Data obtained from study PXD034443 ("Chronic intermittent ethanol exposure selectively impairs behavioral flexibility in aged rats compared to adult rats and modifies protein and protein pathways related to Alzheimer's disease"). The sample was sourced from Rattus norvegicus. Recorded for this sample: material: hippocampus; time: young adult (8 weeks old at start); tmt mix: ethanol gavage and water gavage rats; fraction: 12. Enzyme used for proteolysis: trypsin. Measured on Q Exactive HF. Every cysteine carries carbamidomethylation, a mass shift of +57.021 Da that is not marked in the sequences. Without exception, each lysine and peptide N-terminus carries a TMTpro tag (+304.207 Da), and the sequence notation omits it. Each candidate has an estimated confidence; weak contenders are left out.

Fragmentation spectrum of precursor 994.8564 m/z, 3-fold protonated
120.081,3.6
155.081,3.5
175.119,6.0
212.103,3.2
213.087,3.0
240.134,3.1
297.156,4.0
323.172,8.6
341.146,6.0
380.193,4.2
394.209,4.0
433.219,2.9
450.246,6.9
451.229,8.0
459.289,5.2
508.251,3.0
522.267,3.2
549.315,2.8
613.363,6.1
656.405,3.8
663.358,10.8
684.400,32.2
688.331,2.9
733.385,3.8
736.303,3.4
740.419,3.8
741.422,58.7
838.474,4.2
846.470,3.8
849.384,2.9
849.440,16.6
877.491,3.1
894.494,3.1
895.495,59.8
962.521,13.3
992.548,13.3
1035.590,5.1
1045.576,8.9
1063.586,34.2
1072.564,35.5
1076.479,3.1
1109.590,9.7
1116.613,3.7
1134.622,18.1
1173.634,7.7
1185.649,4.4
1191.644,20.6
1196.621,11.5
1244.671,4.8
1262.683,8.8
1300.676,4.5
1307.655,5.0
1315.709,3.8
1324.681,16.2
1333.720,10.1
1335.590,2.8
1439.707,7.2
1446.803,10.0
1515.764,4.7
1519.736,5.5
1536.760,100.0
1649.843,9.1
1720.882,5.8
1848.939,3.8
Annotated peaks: 120.081 -> imm(F), 155.081 -> internal GP, 175.119 -> y1, 212.103 -> internal GPG, 213.087 -> internal PD, 240.134 -> internal PAA, 297.156 -> internal GPAA, 323.172 -> internal PGPA, 341.146 -> internal PDQ, 380.193 -> internal PGAGP, 394.209 -> internal PGPAA, 433.219 -> y3-17, 450.246 -> y3, 451.229 -> internal PGPAAG, 459.289 -> b2, 549.315 -> y4, 613.363 -> b4, 656.405 -> a5, 663.358 -> y5, 684.400 -> b5, 688.331 -> internal PDQSFL, 741.422 -> b6, 838.474 -> b7, 849.440 -> y6, 877.491 -> b8-18, 895.495 -> b8, 962.521 -> y7, 992.548 -> b9, 1035.590 -> a10, 1045.576 -> b10-18, 1063.586 -> b10, 1109.590 -> y8, 1116.613 -> b11-18, 1134.622 -> b11, 1173.634 -> b12-18, 1191.644 -> b12, 1196.621 -> y9, 1244.671 -> b13-18, 1262.683 -> b13, 1307.655 -> y10-17, 1315.709 -> b14-18, 1324.681 -> y10, 1333.720 -> b14, 1439.707 -> y11, 1446.803 -> b15, 1519.736 -> y12-17, 1536.760 -> y12, 1649.843 -> y13, 1720.882 -> y14, 1848.939 -> y16
Hits:
1. PGPGAGPGPAAGAALPDQSFLWNVFQR - 95%
Mods: only the fixed ones | Chemical formula: C131[13C]7H205N35[15N]2O37 | Calculated mass: 2981.5473 Da | Explained intensity: 88% | Precursor neutral mass: 2981.547 Da | Order not fixed by the main ion series: P1-G2, P3-G4, F25-Q26